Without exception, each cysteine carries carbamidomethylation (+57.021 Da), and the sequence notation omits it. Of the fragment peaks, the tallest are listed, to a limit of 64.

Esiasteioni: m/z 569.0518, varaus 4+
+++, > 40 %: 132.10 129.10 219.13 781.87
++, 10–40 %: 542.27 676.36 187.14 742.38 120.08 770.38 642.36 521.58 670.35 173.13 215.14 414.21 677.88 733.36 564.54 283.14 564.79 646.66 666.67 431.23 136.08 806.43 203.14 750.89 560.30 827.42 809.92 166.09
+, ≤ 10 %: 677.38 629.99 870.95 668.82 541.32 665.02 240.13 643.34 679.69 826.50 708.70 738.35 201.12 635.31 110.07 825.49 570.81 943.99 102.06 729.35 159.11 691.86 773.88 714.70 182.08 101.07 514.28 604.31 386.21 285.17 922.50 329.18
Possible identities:
1. RQEQIDNQTRITKEAGSVSL: 99%
Modified residues: none
Formula: C93H161N31O35
Mass error: +0.4 ppm
Protein match: Spectrin alpha chain, non-erythrocytic 1 (SPTAN1, Q13813)
Protein's organism: Homo sapiens
Precursor neutral mass: 2272.178 Da
Residues whose order the peaks leave open: R1-Q2, N7-R10, A15-V18
Explained peaks: 132.10 (y1), 219.13 (y2), 542.27 (b4), 742.38 (b12^2), 770.38 (b6), 414.21 (b3), 806.43 (b13^2), 809.92 (y15^2), 870.95 (b14^2), 201.12 (y2-H2O), 635.31 (b10^2), 102.06 (imm(E)), 691.86 (b11^2), 714.70 (b19^3), 101.07 (imm(Q)), 514.28 (a4), 386.21 (internal-KEAG), 285.17 (b2), 329.18 (internal-KEA)

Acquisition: Species of origin: Homo sapiens. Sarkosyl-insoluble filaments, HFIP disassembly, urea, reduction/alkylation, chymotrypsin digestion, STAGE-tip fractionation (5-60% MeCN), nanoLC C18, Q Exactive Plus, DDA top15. Sample conditions: material: prefrontal cortex, sarkosyl-insoluble filament extract; clinical group: FTLD-TDP type C; extract: sarkosyl-insoluble, chymotrypsin digest; fraction: 3. Proteolytic enzyme: chymotrypsin. Fragmentation by HCD; spectra measured on Q Exactive Plus.